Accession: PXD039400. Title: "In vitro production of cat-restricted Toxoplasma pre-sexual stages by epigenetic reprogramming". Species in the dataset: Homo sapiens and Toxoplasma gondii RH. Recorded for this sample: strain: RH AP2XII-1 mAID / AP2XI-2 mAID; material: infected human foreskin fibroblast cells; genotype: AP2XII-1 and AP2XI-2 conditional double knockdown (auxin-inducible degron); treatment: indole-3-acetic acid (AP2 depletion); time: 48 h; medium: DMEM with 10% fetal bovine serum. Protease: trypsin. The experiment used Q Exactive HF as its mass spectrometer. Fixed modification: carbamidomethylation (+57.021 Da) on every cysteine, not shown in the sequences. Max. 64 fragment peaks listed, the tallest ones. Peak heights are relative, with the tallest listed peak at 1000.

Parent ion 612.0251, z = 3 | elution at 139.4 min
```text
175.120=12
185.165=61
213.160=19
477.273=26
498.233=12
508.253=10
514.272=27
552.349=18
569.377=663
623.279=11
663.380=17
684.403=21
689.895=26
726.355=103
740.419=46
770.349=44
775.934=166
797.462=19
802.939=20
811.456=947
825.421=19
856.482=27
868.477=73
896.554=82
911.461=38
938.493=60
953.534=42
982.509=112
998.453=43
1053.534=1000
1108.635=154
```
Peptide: VIAATNRPDVLDPALLR [high]
PTMs: none | Precursor mass error: +3.4 ppm | Explained intensity: 59% | Bonds covered: 9 of 16 | Protein: 26S protease regulatory subunit 6a, putative (BN1205_007470, A0A125YWY4) | Protein positions: 315-331 | Protein's organism: Toxoplasma gondii | Observed mass: 1833.053 Da | Stretches of unproven order: V1-I2, N6-R7, P8-D9, V10-L11, P13-L16
Annotation:
```text
175.120=12 y1
185.165=61 a2
213.160=19 b2
477.273=26 none
498.233=12 none
508.253=10 none
514.272=27 none
552.349=18 y5-NH3
569.377=663 y5
623.279=11 none
663.380=17 none
684.403=21 y6
689.895=26 y12(2+)
726.355=103 none
740.419=46 y13(2+)
770.349=44 none
775.934=166 y14(2+)
797.462=19 none
802.939=20 y15-NH3(2+)
811.456=947 y15(2+)
825.421=19 none
856.482=27 none
868.477=73 none
896.554=82 y8
911.461=38 none
938.493=60 b9
953.534=42 none
982.509=112 none
998.453=43 none
1053.534=1000 none
1108.635=154 y10
```